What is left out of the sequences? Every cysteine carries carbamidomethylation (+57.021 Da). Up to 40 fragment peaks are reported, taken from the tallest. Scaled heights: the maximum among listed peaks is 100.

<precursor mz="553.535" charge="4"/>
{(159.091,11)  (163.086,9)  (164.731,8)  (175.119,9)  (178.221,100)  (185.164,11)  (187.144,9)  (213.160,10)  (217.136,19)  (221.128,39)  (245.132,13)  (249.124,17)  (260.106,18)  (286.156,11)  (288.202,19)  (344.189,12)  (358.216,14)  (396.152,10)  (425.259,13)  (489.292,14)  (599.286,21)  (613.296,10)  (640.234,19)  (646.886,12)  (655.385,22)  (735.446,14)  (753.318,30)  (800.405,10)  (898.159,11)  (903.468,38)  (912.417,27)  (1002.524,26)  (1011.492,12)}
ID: DHADSNIVIMLVGNK[+114.0429]SDLR, 90%
Calculated mass: 2210.1114 Da; Intensity explained: 25%; Cleavages seen: 6 of 18; Measured neutral mass: 2210.111 Da; Residues whose order the peaks leave open: D1-N6, V8-L11, G13-D17
Peak labels: y1 (175.119), y2 (288.202), int(IML) (358.216), b6 (640.234), b7 (753.318), y7 (903.468), y8 (1002.524)

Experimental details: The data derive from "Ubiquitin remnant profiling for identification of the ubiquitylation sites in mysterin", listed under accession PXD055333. Organism of origin: Homo sapiens. Recorded for this sample: strain: HEK293T; material: cells; genotype: mysterin RING finger mutant (H4014N) overexpression; extract: K-ε-GG ubiquitin remnant peptide enrichment. For digestion, trypsin was used. How were the spectra acquired? On Orbitrap Fusion Lumos, using HCD.